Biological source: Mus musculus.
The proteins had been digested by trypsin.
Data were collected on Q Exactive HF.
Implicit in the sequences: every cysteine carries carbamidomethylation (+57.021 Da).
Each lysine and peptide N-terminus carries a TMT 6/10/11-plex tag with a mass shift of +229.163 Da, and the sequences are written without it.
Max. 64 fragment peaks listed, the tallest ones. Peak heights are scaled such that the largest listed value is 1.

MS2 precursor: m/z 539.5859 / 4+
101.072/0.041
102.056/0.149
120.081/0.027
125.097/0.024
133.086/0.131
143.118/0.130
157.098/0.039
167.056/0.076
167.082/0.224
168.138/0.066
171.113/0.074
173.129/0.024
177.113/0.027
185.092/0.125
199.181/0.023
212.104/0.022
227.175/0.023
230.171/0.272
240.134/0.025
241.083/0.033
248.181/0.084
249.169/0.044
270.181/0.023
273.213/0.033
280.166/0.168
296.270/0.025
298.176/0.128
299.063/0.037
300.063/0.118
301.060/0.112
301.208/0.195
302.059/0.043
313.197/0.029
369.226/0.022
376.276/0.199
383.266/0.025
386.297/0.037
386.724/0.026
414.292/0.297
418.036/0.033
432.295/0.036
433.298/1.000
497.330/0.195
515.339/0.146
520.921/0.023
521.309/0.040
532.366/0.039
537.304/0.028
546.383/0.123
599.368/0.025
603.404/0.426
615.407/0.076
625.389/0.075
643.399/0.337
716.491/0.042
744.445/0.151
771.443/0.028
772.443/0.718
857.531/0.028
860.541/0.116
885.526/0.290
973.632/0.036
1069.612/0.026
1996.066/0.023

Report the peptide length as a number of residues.
17 amino acid residues.

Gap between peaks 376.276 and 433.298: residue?
That is a gap of 57.022, so it matches glycine (G) (residue mass 57.021).

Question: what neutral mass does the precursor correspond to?
The value is 2154.314 Da, the product of (m/z − 1.00728) and 4.

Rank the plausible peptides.
AITQELPSLLGSIGLGK
How sure: 0.99

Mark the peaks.
433.298 is y2; 772.443 is b5; 603.404 is y4; 643.399 is b4; 414.292 is b2; 885.526 is b6; 230.171 is whole tag; 167.082 is PS-H2O internal; 376.276 is y1; 301.208 is b1; 497.330 is b3-H2O; 280.166 is LPS-H2O internal; 744.445 is a5; 102.056 is immonium E; 515.339 is b3; 143.118 is LG-CO internal; 298.176 is LPS internal; 185.092 is PS internal; 546.383 is y3; 860.541 is y7; 615.407 is a4; 625.389 is b4-H2O; 171.113 is LG internal; 716.491 is y5; 101.072 is immonium Q; 157.098 is PS-CO internal; 386.297 is a2; 973.632 is y8; 273.213 is a1; 857.531 is a6; 1069.612 is b8; 227.175 is LL internal; 199.181 is LL-CO internal